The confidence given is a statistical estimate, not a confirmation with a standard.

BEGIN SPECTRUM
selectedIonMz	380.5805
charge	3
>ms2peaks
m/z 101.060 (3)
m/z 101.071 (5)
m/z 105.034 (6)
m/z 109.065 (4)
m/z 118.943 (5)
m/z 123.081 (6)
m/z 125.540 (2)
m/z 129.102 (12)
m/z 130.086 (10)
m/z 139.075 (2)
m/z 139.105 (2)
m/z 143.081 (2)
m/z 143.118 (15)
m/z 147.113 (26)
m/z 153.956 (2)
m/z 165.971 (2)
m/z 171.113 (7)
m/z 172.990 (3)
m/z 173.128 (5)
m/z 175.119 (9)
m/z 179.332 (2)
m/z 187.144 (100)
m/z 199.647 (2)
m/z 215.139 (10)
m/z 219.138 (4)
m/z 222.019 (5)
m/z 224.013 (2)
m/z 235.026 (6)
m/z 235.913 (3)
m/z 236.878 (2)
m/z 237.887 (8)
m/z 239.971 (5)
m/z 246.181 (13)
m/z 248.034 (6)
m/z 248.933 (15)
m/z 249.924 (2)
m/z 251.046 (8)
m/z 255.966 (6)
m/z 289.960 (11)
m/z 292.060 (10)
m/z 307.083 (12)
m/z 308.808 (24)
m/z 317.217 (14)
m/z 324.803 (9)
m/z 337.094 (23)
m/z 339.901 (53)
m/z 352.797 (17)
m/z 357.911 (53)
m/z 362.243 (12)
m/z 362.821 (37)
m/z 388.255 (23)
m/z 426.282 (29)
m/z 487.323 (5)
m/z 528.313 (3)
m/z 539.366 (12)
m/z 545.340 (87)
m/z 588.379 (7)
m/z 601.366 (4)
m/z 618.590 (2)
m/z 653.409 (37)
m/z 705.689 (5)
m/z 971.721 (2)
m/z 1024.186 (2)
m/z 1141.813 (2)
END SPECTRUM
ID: LRGVLNVAAVK 99%
Theoretical neutral mass: 1138.7186 Da
Precursor error: +0.9 ppm
Precursor neutral mass: 1138.720 Da
Residues the ladder does not order: L1-V4
Peak labels: [(147.11, "y1"), (246.18, "y2"), (317.22, "y3"), (388.26, "y4"), (487.32, "y5"), (601.37, "y6"), (426.28, "b4"), (539.37, "b5"), (653.41, "b6"), (129.10, "y1-H2O"), (130.09, "y1-NH3")]

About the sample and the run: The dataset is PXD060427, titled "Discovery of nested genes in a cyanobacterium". The origin of the sample is Synechocystis sp. PCC 6803. The study combined ribosome profiling and deep proteomics to identify nested genes in the cyanobacterium Synechocystis sp. PCC 6803. FLAG-tagged proteins, including nested-gene products and their host-gene products, with sfGFP-FLAG as control, were expressed from a rhamnose-inducible plasmid and subjected to anti-FLAG co-immunoprecipitation in triplicate. Experimental condition: strain: PCC 6803 wild type; material: cells; genotype: wild type carrying rhamnose-inducible FLAG-tagged protein plasmid; medium: CD medium, high-density cultivation; time: 24 h after rhamnose induction; extract: anti-FLAG co-immunoprecipitation eluate. Enzyme: trypsin. For these measurements the instrument was Q Exactive HF. These are deconvoluted peaks, so an ion of higher charge, the precursor included, can appear at its 1+ m/z.